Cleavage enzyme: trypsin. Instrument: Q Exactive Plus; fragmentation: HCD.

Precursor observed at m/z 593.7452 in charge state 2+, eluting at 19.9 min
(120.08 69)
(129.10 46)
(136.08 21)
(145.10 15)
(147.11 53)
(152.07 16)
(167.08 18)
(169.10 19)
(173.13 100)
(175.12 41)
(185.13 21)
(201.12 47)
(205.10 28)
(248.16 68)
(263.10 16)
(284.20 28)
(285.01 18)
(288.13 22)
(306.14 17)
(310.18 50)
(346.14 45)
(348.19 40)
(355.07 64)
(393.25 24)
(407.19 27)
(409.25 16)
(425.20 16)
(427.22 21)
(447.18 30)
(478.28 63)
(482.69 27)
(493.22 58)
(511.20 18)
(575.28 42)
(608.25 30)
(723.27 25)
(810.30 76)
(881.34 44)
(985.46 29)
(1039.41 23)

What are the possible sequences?
FGTASDDGTC[+57.0215]R, 0.99

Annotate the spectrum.
120.08 → immonium F
175.12 → y_1
205.10 → b_2
288.13 → b_3-18
306.14 → b_3
482.69 → y_9-18^2
493.22 → y_4
511.20 → y_10-18^2
608.25 → y_5
723.27 → y_6
810.30 → y_7
881.34 → y_8
1039.41 → y_10